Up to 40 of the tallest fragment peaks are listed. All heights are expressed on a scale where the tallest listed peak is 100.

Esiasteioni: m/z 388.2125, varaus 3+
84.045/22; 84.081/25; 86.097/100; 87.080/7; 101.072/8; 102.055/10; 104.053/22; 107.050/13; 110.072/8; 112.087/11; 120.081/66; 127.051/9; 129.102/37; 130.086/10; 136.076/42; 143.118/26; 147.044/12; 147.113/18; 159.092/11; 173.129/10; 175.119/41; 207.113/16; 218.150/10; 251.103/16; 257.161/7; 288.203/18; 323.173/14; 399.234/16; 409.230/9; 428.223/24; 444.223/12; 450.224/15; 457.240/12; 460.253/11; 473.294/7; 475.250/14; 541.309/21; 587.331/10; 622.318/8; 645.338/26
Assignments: y1 +K at 147.11; y2 +A at 218.15; y4 +EQ at 475.25; y5 +F at 622.32; b3 +[+57.0215]-VRD at 428.22; b4 +L at 541.31; y1-NH3 at 130.09; y4-H2O at 457.24; a1 at 129.10; Imm-E-H2O at 84.05; Imm-K-NH3 at 84.08; Imm-L/I at 86.10; Imm-Q at 101.07; Imm-E at 102.06; Imm-R-NH3 at 112.09; Imm-F at 120.08
Top hit: [+57.0215]-VRDLFEQAK 60%; else VRD[+57.0215]LFEQAK 10%
The site of the modification is ambiguous.
Measured neutral mass: 1161.616 Da

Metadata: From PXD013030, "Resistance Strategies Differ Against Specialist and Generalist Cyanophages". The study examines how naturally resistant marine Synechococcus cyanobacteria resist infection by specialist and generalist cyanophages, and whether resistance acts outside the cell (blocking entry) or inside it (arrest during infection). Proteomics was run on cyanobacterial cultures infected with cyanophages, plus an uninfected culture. Recorded for this sample: organism: Synechococcus; treatment: cyanophage infection. Cleavage enzyme: trypsin. Fragmentation was carried out by HCD, with Q Exactive as the instrument.